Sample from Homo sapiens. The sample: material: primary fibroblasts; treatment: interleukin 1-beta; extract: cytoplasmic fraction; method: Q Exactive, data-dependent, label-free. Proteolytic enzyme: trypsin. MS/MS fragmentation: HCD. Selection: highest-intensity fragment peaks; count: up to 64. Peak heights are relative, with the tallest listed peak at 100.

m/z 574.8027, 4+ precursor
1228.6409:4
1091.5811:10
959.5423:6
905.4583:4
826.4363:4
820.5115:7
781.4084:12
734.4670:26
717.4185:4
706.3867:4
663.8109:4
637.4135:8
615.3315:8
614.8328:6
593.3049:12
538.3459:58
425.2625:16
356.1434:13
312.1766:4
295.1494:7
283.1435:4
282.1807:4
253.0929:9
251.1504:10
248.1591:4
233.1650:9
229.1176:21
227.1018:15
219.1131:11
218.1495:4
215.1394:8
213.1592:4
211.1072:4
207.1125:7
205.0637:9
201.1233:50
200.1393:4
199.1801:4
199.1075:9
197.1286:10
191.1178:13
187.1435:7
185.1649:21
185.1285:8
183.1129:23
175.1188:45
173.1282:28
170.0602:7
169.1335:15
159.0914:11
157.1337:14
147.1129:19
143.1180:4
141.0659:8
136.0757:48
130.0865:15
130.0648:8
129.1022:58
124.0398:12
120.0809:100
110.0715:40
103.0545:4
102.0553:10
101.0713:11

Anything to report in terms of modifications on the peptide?
Yes, it has oxidation on M6.

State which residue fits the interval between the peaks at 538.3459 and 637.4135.
The gap is 99.0676, which matches valine (V), residue mass 99.0684.

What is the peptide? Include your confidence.
EVVLGM[Oxidation]FYLHDQNPVLLHR (99%)

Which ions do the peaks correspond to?
m/z 175.1188: y1
m/z 312.1766: y2
m/z 425.2625: y3
m/z 538.3459: y4
m/z 637.4135: y5
m/z 734.4670: y6
m/z 1228.6409: y10
m/z 614.8328: y10²⁺
m/z 826.4363: y13²⁺
m/z 229.1176: b2
m/z 295.1494: y2-NH3
m/z 959.5423: y8-NH3
m/z 211.1072: b2-H2O
m/z 102.0553: a1
m/z 201.1233: a2
m/z 169.1335: int PV-CO
m/z 185.1649: int VL-CO
m/z 197.1286: int PV
m/z 205.0637: int GM[Oxidation]
m/z 213.1592: int VL
m/z 251.1504: int LH
m/z 253.0929: int HD
m/z 101.0713: immonium Q
m/z 110.0715: immonium H
m/z 120.0809: immonium F
m/z 136.0757: immonium Y
m/z 615.3315: y10²⁺+i